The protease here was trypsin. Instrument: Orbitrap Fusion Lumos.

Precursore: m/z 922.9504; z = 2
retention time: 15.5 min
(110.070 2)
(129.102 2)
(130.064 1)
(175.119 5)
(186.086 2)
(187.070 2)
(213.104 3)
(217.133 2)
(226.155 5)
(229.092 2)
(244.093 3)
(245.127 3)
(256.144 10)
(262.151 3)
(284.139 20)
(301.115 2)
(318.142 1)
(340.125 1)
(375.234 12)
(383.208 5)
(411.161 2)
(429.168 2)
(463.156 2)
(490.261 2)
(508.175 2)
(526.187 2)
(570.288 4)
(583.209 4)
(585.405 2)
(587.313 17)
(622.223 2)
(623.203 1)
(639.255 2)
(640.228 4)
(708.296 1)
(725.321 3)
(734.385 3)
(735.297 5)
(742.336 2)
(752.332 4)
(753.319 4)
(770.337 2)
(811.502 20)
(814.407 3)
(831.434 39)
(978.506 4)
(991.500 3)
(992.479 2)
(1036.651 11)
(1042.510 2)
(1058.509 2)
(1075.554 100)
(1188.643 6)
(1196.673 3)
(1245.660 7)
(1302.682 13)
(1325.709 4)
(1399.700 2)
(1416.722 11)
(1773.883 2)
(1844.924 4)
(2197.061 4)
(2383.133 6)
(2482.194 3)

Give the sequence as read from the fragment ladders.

At charge 2+, a precursor m/z of 922.9504 gives a neutral mass of 1843.886 Da.

y series from the C-terminal end, starting value H2O + H+ (19.018):
y1 175.119: +156.101 = R
y2 262.151: +87.032 = S
y3 375.234: +113.083 = L/I
y4 490.261: +115.027 = D
y5 587.313: +97.052 = P
y6 734.385: +147.072 = F
y7 831.434: +97.049 = P
y8 978.506: +147.072 = F
y9 1075.554: +97.048 = P
y10 1188.643: +113.089 = L/I
y11 1245.660: +57.017 = G
y12 1302.682: +57.022 = G
y13 1416.722: +114.040 = N
Intact peptide (MH+) less the final y ion: 428.17 = a gap that this step does not resolve

b ladder, starting at 1.007 for a proton, read from the N-terminus:
b ion 244.093: +243.086 = perhaps D + Q, or E + N, or G + W (order unknown)
b ion 301.115: +57.022 = G
b ion 429.168: +128.053 = Q
b ion 770.337: +341.169 = a gap that this step does not resolve

These singly charged ions give only part of the sequence: <243.086>GQNGGLPFPFPDLSR. Each L may be isoleucine.

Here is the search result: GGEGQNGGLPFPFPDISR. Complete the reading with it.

GGE accounts for the 243.086 gap (calc. 243.086).
The whole peptide comes to 1843.885 Da, against 1843.886 measured.

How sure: secure
Peak assignments: 175.119 [y_1] | 262.151 [y_2] | 375.234 [y_3] | 490.261 [y_4] | 587.313 [y_5] | 734.385 [y_6] | 831.434 [y_7] | 978.506 [y_8] | 1075.554 [y_9] | 1188.643 [y_10] | 1245.660 [y_11] | 1302.682 [y_12] | 1416.722 [y_13] | 244.093 [b_3] | 301.115 [b_4] | 429.168 [b_5] | 770.337 [b_9] | 245.127 [y_2-NH3] | 570.288 [y_5-NH3] | 814.407 [y_7-NH3] | 1399.700 [y_13-NH3] | 411.161 [b_5-H2O] | 526.187 [b_6-NH3] | 583.209 [b_7-NH3] | 639.255 [b_8-H2O] | 640.228 [b_8-NH3] | 752.332 [b_9-H2O] | 753.319 [b_9-NH3] | 186.086 [internal GQ] | 187.070 [internal GE] | 229.092 [internal NGG]